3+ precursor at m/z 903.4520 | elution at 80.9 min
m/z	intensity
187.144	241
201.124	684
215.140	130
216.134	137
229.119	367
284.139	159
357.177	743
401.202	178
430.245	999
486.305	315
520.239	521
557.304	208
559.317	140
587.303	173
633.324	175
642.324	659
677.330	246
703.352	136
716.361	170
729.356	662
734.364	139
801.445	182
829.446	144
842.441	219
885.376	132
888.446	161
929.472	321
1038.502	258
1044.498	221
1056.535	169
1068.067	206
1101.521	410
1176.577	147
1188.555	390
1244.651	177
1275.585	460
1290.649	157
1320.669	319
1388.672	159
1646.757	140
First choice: DLQYITISKEELSSGDSLSPDPWK (very strong)
Chemical formula: C120H186N28O43 | Precursor error: +4.2 ppm | Cleavages seen: 15 of 23 | From protein: Afadin (Afdn, Q9QZQ1) | Residues: 1492-1515 | Precursor neutral mass: 2707.334 Da | Order not fixed by the main ion series: D1-L2, T6-K9, P20-D21, P22-K24
Matched peaks: 430.245 y3, 357.177 b3, 201.124 a2, 729.356 y6, 642.324 y5, 520.239 b4, 1275.585 y12, 1101.521 y10, 1188.555 y11, 229.119 b2, 929.472 y8, 1320.669 b11, 1038.502 y19 2+, 187.144 int(IT-CO), 1044.498 y9, 842.441 y7, 633.324 b5, 716.361 b6-H2O, 284.139 int(PW), 1388.672 y13, 1176.577 y21 2+, 829.446 b7-H2O, 1646.757 y15, 216.134 int(SK), 215.140 int(IT)

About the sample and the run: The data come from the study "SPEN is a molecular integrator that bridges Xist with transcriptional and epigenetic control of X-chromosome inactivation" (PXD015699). Sample species: Mus musculus. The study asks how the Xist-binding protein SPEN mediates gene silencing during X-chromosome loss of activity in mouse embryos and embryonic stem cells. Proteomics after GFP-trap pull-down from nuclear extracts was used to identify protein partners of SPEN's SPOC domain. Conditions of this sample: material: nuclear extract; extract: GFP-trap immunoprecipitate. Proteins were digested with trypsin. MS/MS on Q Exactive HF-X, fragmentation by HCD.